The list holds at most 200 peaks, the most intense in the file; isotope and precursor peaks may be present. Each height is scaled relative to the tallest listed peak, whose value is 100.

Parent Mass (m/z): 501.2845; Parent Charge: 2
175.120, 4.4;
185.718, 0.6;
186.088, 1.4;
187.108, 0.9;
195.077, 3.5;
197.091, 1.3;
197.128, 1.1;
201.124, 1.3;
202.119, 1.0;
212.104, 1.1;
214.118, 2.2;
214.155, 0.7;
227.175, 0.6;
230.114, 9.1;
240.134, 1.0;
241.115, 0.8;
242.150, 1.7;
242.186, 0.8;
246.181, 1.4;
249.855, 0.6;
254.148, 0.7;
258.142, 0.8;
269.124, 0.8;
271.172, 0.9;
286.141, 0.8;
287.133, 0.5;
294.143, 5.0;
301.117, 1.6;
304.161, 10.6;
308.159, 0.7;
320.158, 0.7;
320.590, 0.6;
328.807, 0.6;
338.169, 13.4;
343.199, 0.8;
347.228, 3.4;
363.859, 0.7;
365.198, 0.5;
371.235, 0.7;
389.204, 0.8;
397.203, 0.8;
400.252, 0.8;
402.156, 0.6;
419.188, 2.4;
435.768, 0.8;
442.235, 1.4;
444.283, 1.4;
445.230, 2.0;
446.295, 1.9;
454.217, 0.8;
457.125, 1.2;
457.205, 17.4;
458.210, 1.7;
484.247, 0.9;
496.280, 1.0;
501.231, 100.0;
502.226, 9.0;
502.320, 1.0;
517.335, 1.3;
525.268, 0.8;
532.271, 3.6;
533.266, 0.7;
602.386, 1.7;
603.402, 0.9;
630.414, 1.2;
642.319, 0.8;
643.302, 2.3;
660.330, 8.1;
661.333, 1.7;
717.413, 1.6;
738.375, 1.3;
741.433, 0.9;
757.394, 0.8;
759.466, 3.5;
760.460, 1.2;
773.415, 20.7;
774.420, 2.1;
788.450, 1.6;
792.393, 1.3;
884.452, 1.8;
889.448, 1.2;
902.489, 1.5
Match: VNADGVVTVK
Confidence in the match: almost certain, 99%
Not ruled out: none found
Mods: none | Calculated monoisotopic mass: 1000.5553 Da | Mass error: -0.9 ppm | Order not fixed by the main ion series: V9-K10
Ions assigned:
246.181	y2
347.228	y3
446.295	y4
602.386	y6
717.413	y7
788.450	y8
902.489	y9
214.118	b2
457.205	b5
197.091	b2-NH3
738.375	b8-H2O
458.210	b5 M+1

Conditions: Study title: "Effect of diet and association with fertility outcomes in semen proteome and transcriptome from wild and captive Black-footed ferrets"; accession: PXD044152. Source organism: Mustela nigripes. Sample conditions: material: semen (pooled by diet group); method: C18 nanoLC 60 min, Orbitrap Exploris 480, data-dependent acquisition. Peptides were generated by digestion with trypsin.